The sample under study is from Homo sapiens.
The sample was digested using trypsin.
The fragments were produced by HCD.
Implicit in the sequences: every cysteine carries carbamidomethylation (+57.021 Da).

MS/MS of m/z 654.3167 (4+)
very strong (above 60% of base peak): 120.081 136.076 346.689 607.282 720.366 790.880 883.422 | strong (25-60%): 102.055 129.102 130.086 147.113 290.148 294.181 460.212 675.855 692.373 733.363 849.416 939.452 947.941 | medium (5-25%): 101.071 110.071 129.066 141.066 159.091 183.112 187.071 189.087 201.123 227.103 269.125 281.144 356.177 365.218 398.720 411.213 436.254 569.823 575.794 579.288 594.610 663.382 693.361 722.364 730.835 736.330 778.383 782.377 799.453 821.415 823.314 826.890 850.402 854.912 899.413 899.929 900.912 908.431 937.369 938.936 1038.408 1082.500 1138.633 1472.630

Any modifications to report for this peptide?
No modification to report.

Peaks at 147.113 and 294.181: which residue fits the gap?
A gap of 147.068 fits phenylalanine (F), residue mass 147.068.

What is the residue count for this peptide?
It contains 24 residues.

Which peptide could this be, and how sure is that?
STRDFIEGGADDSITRDDNIAAFK
Certainty: near certain

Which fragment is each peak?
[(101.071, "internal-GA-CO"), (102.055, "imm E"), (120.081, "imm F"), (129.066, "internal-GA"), (129.102, "y1-H2O"), (130.086, "y1-NH3"), (147.113, "y1"), (183.112, "y3 2+"), (187.071, "internal-EG"), (189.087, "b2"), (201.123, "internal-SI"), (290.148, "internal-AAF"), (294.181, "y2"), (365.218, "y3"), (436.254, "y4"), (460.212, "b4"), (575.794, "y10 2+"), (579.288, "a5"), (607.282, "b5"), (663.382, "y6"), (675.855, "y12 2+"), (692.373, "a6"), (720.366, "b6"), (733.363, "y13 2+"), (790.880, "y14 2+"), (821.415, "a7"), (849.416, "b7"), (854.912, "y16 2+"), (883.422, "y17 2+"), (938.936, "y18-H2O 2+"), (947.941, "y18 2+")]

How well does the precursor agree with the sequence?
The m/z calculates to 654.3149, so the error is +2.7 ppm.

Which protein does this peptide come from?
2-Hydroxyacid oxidase 2 (HAO2, Q9NYQ3), residues 20 to 43.